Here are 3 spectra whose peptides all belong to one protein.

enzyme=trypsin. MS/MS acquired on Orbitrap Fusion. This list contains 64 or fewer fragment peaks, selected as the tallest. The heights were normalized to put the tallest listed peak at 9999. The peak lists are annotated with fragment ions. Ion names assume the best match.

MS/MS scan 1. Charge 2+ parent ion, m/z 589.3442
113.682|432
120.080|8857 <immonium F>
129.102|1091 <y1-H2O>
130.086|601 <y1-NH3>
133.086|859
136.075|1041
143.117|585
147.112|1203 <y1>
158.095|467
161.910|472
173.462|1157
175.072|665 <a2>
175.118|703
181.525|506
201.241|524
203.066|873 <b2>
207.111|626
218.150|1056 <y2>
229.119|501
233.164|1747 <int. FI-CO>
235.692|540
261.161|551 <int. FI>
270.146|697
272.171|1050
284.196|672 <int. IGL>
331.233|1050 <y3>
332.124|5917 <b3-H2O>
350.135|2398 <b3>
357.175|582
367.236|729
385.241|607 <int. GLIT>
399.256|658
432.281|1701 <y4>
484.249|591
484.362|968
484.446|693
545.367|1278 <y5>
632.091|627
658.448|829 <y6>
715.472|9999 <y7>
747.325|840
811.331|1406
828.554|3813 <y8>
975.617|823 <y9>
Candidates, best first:
1. DSFIGLITLAK - confident

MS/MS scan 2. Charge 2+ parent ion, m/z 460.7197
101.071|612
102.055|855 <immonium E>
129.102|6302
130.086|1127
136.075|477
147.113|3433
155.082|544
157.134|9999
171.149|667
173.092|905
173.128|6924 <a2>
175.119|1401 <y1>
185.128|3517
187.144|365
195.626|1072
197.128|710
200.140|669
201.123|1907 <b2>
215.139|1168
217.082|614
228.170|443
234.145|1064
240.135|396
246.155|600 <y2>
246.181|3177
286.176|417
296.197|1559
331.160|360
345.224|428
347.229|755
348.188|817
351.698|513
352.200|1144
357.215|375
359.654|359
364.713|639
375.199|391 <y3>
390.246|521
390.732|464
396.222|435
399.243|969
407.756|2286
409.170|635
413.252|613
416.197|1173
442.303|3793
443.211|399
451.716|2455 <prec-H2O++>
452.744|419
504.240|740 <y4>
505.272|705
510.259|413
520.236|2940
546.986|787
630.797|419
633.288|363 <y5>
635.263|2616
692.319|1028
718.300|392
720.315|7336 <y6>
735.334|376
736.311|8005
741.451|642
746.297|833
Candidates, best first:
1. TVSEEEAR - confident

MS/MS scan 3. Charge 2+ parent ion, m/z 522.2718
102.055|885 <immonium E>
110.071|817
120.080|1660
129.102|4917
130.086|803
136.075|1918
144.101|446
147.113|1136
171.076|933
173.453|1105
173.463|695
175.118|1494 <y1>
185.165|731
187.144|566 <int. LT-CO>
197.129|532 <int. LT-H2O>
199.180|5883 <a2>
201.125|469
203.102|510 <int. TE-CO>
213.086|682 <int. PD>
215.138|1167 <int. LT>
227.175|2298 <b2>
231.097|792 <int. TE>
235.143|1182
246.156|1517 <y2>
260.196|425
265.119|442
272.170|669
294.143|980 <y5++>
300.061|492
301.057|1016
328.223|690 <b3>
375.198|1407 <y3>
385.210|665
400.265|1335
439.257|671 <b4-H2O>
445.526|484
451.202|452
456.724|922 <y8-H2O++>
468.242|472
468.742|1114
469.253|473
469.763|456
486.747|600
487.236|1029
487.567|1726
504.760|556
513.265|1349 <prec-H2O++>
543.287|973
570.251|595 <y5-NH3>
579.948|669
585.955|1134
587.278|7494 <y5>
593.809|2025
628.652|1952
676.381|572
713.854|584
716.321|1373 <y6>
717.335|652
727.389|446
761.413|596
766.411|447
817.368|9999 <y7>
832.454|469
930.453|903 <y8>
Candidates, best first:
1. ILTEPDEAR - confident

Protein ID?
Arginine--tRNA ligase (argS, A0ABV1DBB9, Enterocloster hominis).

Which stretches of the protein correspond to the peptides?
TVSEEEAR (456-463), ILTEPDEAR (589-597), DSFIGLITLAK (599-609).

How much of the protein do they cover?
The sequence coverage is 28 of 627 residues, equal to 4%.